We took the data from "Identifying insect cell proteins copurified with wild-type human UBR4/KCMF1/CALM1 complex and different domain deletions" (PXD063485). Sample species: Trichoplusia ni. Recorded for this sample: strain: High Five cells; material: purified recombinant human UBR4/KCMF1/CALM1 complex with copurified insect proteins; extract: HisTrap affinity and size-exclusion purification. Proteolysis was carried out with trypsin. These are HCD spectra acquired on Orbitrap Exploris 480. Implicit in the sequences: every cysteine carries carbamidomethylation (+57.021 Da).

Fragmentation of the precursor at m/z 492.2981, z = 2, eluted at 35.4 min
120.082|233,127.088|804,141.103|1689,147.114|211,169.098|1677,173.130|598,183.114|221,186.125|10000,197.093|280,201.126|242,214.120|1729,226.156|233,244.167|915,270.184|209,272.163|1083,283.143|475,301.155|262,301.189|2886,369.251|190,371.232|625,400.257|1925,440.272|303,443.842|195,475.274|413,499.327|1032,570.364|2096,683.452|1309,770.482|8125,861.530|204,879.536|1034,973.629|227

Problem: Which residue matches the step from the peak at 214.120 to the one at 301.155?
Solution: The peaks are 87.035 apart, matching serine (S) with residue mass 87.032.

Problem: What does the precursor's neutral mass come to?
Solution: The calculation (m/z − 1.00728) × 2 returns 982.582 Da.

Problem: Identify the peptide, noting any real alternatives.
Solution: NVSIAVVGPK - almost certain

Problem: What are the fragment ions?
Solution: 147.114 = y1, 173.130 = internal SI-CO, 183.114 = internal SI-H2O, 186.125 = a2, 197.093 = b2-NH3, 201.126 = internal SI, 214.120 = b2, 226.156 = y2-H2O, 244.167 = y2, 270.184 = internal AVV, 272.163 = internal SIA, 283.143 = b3-H2O, 301.155 = b3, 301.189 = y3, 371.232 = internal VSIA, 400.257 = y4, 499.327 = y5, 570.364 = y6, 683.452 = y7, 770.482 = y8

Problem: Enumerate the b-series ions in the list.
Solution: b2 and b3.